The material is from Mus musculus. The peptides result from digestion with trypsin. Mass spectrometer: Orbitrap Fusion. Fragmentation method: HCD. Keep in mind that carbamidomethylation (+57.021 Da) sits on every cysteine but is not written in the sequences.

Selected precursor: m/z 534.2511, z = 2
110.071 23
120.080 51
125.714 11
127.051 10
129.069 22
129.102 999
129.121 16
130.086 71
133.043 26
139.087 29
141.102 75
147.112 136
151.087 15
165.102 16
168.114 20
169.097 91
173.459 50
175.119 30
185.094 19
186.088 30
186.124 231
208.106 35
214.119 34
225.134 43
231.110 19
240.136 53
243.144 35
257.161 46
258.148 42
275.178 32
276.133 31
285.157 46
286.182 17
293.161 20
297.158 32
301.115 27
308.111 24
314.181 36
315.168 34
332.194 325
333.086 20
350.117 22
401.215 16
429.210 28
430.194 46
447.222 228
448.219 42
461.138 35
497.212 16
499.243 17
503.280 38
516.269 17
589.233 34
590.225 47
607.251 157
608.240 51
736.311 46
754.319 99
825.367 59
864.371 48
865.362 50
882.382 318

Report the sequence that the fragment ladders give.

The 2+ precursor at m/z 534.2511 corresponds to a neutral mass of 1066.488 Da.

y ions, from the C-terminus, starting at water plus a proton (19.018):
y1 147.112: +128.094 = K
y3 332.194: +185.082 = a gap that fits A + N, or G + Q (order open)
y4 447.222: +115.028 = a mass that would fit D
y5 607.251: +160.029 = C(+57.02)
y6 754.319: +147.068 = F
y7 825.367: +71.048 = A
y8 882.382: +57.015 = G
Last y ion to whole peptide (MH+): 185.11 = a gap that fits G + K (order open)

b-ion ladder, read starting at the N-terminus, from a single proton (1.007):
b2 186.124: +185.117 = a gap that fits G + K (order open)
b3 243.144: +57.020 = G
b4 314.181: +71.037 = A
b? 736.311: +422.130 = a gap, not read here
Last b -> MH+ - H2O (whole peptide): 313.17 = a gap, not read here

The steps fix [gap 185.117]GAFC[gap 115.028][gap 185.082]K, where a mass stands for residues that they leave open.

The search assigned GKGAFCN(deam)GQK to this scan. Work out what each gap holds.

GK weighs 185.116, for the gap of 185.117.
N(deam) weighs 115.027, for the gap of 115.028.
GQ weighs 185.080, for the gap of 185.082.
Calculated mass 1066.487 Da; observed 1066.488 Da.

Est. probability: 99%
Marked peaks:
120.08	imm. F
129.10	y1-H2O
130.09	y1-NH3
133.04	imm. C(cam)
147.11	y1
168.11	b2-H2O
169.10	b2-NH3
186.09	internal GQ
186.12	b2
225.13	b3-H2O
243.14	b3
257.16	y2-H2O
258.15	y2-NH3
276.13	internal GAF
297.16	b4-NH3
301.12	internal N(deam)GQ
314.18	b4
315.17	y3-NH3
332.19	y3
333.09	internal CN(deam)G
429.21	y4-H2O
430.19	y4-NH3
447.22	y4
590.23	y5-NH3
607.25	y5
736.31	b7
754.32	y6
825.37	y7
865.36	y8-NH3
882.38	y8